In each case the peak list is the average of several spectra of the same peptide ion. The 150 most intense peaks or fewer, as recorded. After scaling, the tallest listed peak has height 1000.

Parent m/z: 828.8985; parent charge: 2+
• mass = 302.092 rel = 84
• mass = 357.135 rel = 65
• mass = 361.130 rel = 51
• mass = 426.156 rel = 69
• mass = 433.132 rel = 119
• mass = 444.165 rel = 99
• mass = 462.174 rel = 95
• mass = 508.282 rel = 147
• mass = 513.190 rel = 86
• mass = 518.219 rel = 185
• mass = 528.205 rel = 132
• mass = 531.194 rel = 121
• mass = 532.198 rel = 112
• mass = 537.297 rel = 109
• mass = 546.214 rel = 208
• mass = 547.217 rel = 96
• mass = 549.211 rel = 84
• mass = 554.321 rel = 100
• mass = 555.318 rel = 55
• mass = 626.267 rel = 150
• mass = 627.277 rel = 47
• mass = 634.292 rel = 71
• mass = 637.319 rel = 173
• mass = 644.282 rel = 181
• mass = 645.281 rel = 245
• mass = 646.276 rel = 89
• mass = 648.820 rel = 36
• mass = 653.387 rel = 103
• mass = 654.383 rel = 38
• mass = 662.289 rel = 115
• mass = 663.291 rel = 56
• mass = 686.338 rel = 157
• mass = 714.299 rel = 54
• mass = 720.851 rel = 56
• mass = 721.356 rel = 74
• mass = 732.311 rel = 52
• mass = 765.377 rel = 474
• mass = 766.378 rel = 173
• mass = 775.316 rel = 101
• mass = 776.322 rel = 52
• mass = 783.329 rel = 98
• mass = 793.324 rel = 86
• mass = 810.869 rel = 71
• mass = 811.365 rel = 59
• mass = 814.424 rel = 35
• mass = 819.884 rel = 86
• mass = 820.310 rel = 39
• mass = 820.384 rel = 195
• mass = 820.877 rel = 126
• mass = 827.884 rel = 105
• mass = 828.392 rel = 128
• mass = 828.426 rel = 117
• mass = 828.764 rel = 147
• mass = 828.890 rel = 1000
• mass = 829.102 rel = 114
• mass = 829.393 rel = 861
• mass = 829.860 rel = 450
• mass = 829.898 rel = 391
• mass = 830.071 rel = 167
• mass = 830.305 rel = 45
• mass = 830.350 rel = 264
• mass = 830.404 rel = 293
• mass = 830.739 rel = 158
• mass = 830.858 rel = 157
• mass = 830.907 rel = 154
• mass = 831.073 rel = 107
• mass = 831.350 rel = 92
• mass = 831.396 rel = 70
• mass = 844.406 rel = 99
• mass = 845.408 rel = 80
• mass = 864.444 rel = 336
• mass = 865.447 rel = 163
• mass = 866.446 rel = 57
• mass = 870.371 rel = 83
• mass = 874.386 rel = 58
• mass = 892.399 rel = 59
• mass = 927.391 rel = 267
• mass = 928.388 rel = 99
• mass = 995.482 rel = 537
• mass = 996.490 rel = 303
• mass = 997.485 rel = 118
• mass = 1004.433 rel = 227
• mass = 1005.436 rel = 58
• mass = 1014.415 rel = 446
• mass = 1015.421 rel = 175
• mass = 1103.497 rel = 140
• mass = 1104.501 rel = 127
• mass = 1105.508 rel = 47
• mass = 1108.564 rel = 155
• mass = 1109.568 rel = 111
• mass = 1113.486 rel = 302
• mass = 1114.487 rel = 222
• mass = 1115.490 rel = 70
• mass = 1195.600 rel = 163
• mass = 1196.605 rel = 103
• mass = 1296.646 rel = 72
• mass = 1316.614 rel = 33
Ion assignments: 508.282 y4, 637.319 y5 +E, 765.377 y6 +Q, 864.444 y7 +V, 995.482 y8 +M, 1108.564 y9 +I, 1195.600 y10 +S, 1296.646 y11 +T, 648.820 y11++, 720.851 y13++ +GS, 361.130 b4, 462.174 b5 +T, 549.211 b6 +S, 662.289 b7 +I, 793.324 b8 +M, 892.399 b9 +V, 444.165 b5-H2O, 531.194 b6-H2O, 644.282 b7-H2O, 775.316 b8-H2O, 874.386 b9-H2O, 634.292 a7, 819.884 prec-H2O++, 820.384 prec-NH3++, 828.890 prec++, 663.291 b7 13C, 721.356 y13++ 13C, 766.378 y6 13C, 776.322 b8-H2O 13C, 820.877 prec-NH3++ 13C, 829.393 prec++ 13C, 829.898 prec++ 13C2, 865.447 y7 13C, 866.446 y7 13C2, 996.490 y8 13C, 997.485 y8 13C2, 1109.568 y9 13C, 1196.605 y10 13C
Rank 1: SEGSTSIMVQEGLYR
Confidence: confident
Molecular formula: C69H113N19O26S
Calculated mass: 1655.7825 Da
Bonds covered: 9 of 14
Order not shown by the fragments: S1-E2, G3-S4, G12-R15

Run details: Source species: Zea mays. Spectra were acquired by CID fragmentation.